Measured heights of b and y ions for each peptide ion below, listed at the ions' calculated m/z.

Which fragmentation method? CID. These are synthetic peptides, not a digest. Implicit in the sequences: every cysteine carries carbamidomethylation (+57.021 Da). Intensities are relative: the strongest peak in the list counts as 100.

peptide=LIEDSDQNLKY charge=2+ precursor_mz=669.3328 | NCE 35
(227.175,17)[b2] (310.176,41)[y2] (356.218,10)[b3] (423.260,7)[y3] (471.245,8)[b4] (491.727,1)[y8^2+]
(537.303,11)[y4] (556.249,13)[y9^2+] (558.277,9)[b5] (578.796,13)[b10^2+] (612.791,5)[y10^2+] (673.304,2)[b6]
(780.389,10)[y6] (801.362,9)[b7] (867.421,15)[y7] (915.405,7)[b8] (982.448,30)[y8] (1028.490,100)[b9]
(1111.490,87)[y9] (1156.584,14)[b10] (1224.574,2)[y10]

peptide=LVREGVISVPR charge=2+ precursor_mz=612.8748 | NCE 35
(175.119,6)[y1] (213.160,7)[b2] (272.172,33)[y2] (286.182,3)[y5^2+] (327.700,3)[b6^2+] (335.716,4)[y6^2+]
(369.261,25)[b3] (371.240,12)[y3] (427.758,3)[b8^2+] (428.748,4)[y8^2+] (458.272,38)[y4] (477.293,3)[b9^2+]
(498.303,42)[b4] (506.799,18)[y9^2+] (525.819,3)[b10^2+] (555.325,7)[b5] (556.333,19)[y10^2+] (571.356,45)[y5]
(654.393,14)[b6] (670.425,11)[y6] (727.446,75)[y7] (767.477,16)[b7] (854.509,37)[b8] (856.489,96)[y8]
(953.578,100)[b9] (1050.631,17)[b10]

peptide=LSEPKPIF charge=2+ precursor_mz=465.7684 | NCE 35
(166.086,42)[y1] (201.123,25)[b2] (252.663,10)[y4^2+] (279.170,3)[y2] (301.189,5)[y5^2+] (326.687,1)[b6^2+]
(330.166,13)[b3] (365.710,10)[y6^2+] (376.223,5)[y3] (383.229,23)[b7^2+] (409.226,7)[y7^2+] (427.219,1)[b4]
(504.318,3)[y4] (555.314,3)[b5] (601.371,100)[y5] (730.413,45)[y6] (765.451,64)[b7] (817.445,14)[y7]

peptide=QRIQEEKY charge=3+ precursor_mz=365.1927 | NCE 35
(182.081,43)[y1] (263.658,43)[b4^2+] (285.167,29)[b2] (310.176,29)[y2] (328.180,14)[b5^2+] (398.251,43)[b3]
(405.206,43)[y6^2+] (439.219,71)[y3] (456.749,100)[b7^2+] (483.256,43)[y7^2+] (568.261,86)[y4]

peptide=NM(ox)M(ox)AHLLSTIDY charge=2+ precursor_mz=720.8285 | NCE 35
(262.086,2)[b2] (297.108,11)[y2] (365.654,9)[b6^2+] (409.121,1)[b3] (410.192,6)[y3] (422.196,4)[b7^2+]
(465.712,2)[b8^2+] (480.158,1)[b4] (511.240,5)[y4] (516.236,12)[b9^2+] (572.778,12)[b10^2+] (590.289,2)[y10^2+]
(598.272,14)[y5] (617.217,3)[b5] (630.292,100)[b11^2+] (663.807,3)[y11^2+] (711.356,10)[y6] (730.301,3)[b6]
(843.385,34)[b7] (930.417,13)[b8] (961.499,2)[y8] (1031.465,13)[b9] (1032.536,6)[y9] (1144.549,21)[b10]
(1179.571,2)[y10] (1259.576,4)[b11]

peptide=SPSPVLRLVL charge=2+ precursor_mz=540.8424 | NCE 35
(185.092,13)[b2] (231.170,3)[y2] (272.124,8)[b3] (356.758,1)[y6^2+] (369.177,16)[b4] (405.284,22)[y7^2+]
(425.761,13)[b8^2+] (448.800,40)[y8^2+] (468.245,2)[b5] (475.295,100)[b9^2+] (497.326,13)[y9^2+] (500.355,9)[y4]
(581.329,3)[b6] (613.440,16)[y5] (712.508,7)[y6] (737.430,6)[b7] (809.561,45)[y7] (850.515,9)[b8]
(896.593,16)[y8] (949.583,6)[b9]

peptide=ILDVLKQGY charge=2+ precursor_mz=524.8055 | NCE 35
(182.081,8)[y1] (227.175,26)[b2] (239.103,7)[y2] (342.202,21)[b3] (367.161,4)[y3] (411.721,1)[y7^2+]
(434.269,4)[b8^2+] (441.271,24)[b4] (468.263,1)[y8^2+] (495.256,37)[y4] (554.355,22)[b5] (608.340,45)[y5]
(682.450,4)[b6] (707.409,17)[y6] (810.508,8)[b7] (822.436,100)[y7] (867.530,13)[b8] (935.520,4)[y8]

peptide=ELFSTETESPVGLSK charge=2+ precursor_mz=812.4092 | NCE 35
(234.145,8)[y2] (243.134,4)[b2] (344.205,3)[y7^2+] (347.229,4)[y3] (390.202,7)[b3] (404.250,22)[y4]
(459.251,5)[y9^2+] (477.234,4)[b4] (503.319,2)[y5] (574.296,2)[y11^2+] (578.282,4)[b5] (600.372,62)[y6]
(617.812,2)[y12^2+] (687.404,100)[y7] (691.346,39)[y13^2+] (707.325,15)[b6] (747.888,1)[y14^2+] (816.446,2)[y8]
(917.494,84)[y9] (937.415,21)[b8] (1024.447,17)[b9] (1046.536,49)[y10] (1147.584,32)[y11] (1220.568,13)[b11]
(1234.616,38)[y12] (1277.590,3)[b12] (1381.685,12)[y13] (1390.674,37)[b13] (1477.706,5)[b14]

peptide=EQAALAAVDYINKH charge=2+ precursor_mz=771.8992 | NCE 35
(258.108,4)[b2] (284.172,4)[y2] (329.146,5)[b3] (398.215,13)[y3] (400.183,8)[b4] (444.732,2)[y7^2+]
(480.251,3)[y8^2+] (511.299,8)[y4] (513.267,11)[b5] (515.769,5)[y9^2+] (572.311,11)[y10^2+] (584.304,13)[b6]
(607.830,13)[y11^2+] (643.349,38)[y12^2+] (655.341,26)[b7] (674.362,51)[y5] (694.364,19)[b13^2+] (707.378,17)[y13^2+]
(754.409,85)[b8] (789.389,42)[y6] (869.436,14)[b9] (888.457,50)[y7] (959.495,81)[y8] (1030.532,100)[y9]
(1032.500,8)[b10] (1143.616,37)[y10] (1145.584,12)[b11] (1214.653,13)[y11] (1259.627,4)[b12] (1285.690,15)[y12]
(1387.722,31)[b13]

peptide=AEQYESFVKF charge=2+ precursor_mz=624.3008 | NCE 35
(201.087,4)[b2] (294.181,50)[y2] (329.146,9)[b3] (393.250,6)[y3] (492.209,8)[b4] (524.261,28)[y8^2+]
(540.318,9)[y4] (541.761,14)[b9^2+] (588.782,2)[y9^2+] (708.284,12)[b6] (756.393,12)[y6] (855.352,9)[b7]
(919.456,22)[y7] (954.420,100)[b8] (1047.515,14)[y8] (1082.515,25)[b9]

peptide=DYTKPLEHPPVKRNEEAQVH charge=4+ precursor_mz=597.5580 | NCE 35
(255.145,2)[y2] (279.098,3)[b2] (380.145,3)[b3] (424.213,1)[b7^2+] (436.234,9)[y11^3+] (454.241,3)[y4]
(468.585,44)[y12^3+] (469.254,79)[b12^3+] (491.739,2)[y8^2+] (492.743,18)[b8^2+] (508.240,5)[b4] (514.271,21)[y13^3+]
(521.288,11)[b13^3+] (541.269,5)[b9^2+] (555.786,4)[y9^2+] (557.285,5)[y14^3+] (559.302,10)[b14^3+] (583.283,5)[y5]
(589.796,2)[b10^2+] (602.316,1)[b15^3+] (605.293,4)[b5] (627.331,100)[y16^3+] (645.330,4)[b16^3+] (653.847,33)[y11^2+]
(669.009,1)[b17^3+] (670.029,17)[y17^3+] (702.373,64)[y12^2+] (703.377,12)[b12^2+] (703.711,50)[y18^3+] (712.326,26)[y6]
(718.377,2)[b6] (758.066,2)[y19^3+] (770.903,6)[y13^2+] (781.428,9)[b13^2+] (826.369,2)[y7] (835.424,2)[y14^2+]
(847.420,10)[b7] (940.492,12)[y16^2+] (967.492,3)[b16^2+] (984.479,23)[b8] (1067.040,4)[b18^2+]